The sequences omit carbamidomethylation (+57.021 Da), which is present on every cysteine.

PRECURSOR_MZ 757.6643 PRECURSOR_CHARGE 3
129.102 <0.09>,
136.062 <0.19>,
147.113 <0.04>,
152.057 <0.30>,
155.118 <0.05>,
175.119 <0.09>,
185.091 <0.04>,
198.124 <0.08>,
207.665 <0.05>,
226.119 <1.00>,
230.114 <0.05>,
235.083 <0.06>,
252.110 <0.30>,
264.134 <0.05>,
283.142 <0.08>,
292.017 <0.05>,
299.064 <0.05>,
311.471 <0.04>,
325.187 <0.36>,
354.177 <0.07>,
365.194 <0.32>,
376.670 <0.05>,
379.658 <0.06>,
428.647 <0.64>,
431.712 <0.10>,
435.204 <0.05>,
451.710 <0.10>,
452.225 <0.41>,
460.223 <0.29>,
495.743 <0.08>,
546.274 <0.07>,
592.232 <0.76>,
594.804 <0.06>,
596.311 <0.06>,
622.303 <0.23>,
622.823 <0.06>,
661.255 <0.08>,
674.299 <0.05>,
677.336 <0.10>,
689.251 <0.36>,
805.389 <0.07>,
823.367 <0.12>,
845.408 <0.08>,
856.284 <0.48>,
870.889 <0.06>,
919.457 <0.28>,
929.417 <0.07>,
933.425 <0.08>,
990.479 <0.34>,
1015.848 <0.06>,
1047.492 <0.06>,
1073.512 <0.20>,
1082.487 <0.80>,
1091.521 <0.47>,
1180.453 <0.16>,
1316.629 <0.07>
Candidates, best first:
#1 NHLSPQQGGATPQVPS(+79.97)PCCR 0.99
Modifications: phosphorylation on S16
Chemical formula: C89H144N31O33PS2
Monoisotopic mass: 2269.9722 Da
Precursor mass error: -0.5 ppm
Matched intensity: 74%
Cleavages seen: 13 of 19
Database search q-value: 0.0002
Protein match: Sentrin-specific protease 3 (SENP3, Q9H4L4)
Residues: 166-185
Taxon: Homo sapiens
Neutral mass: 2269.971 Da
Stretches of unproven order: N1-H2, P5-Q6, P12-Q13, P15-S16, P17-C19
Ions assigned:
  226.119 int. PQ
  1082.487 y9-H3PO4
  592.232 y4
  428.647 y6++
  856.284 y6
  1091.521 b11
  452.225 b4
  325.187 int. PQV
  990.479 b10
  365.194 b3
  252.110 b2
  460.223 b9++
  1073.512 b11-H2O
  1180.453 y9
  677.336 b6
  431.712 b8++
  451.710 b9-NH3++
  175.119 y1
  495.743 b10++
  198.124 int. PQ-CO
  661.255 y5-H3PO4
  805.389 b7
  354.177 int. PQQ
  1316.629 b13
  235.083 b2-NH3
  379.658 y6-H3PO4++
  230.114 int. GAT
  435.204 b4-NH3
  185.091 int. SP

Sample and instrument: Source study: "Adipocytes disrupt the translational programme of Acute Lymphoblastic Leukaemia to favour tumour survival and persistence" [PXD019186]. The sample was obtained from Homo sapiens. Recorded for this sample: strain: Nalm-6; material: leukaemia cells isolated from co-culture; health: acute lymphoblastic leukaemia; medium: RPMI 1640 with 10% FBS; extract: phosphopeptides (TiO2 enrichment). Protease used: trypsin. Spectrometer: Q Exactive.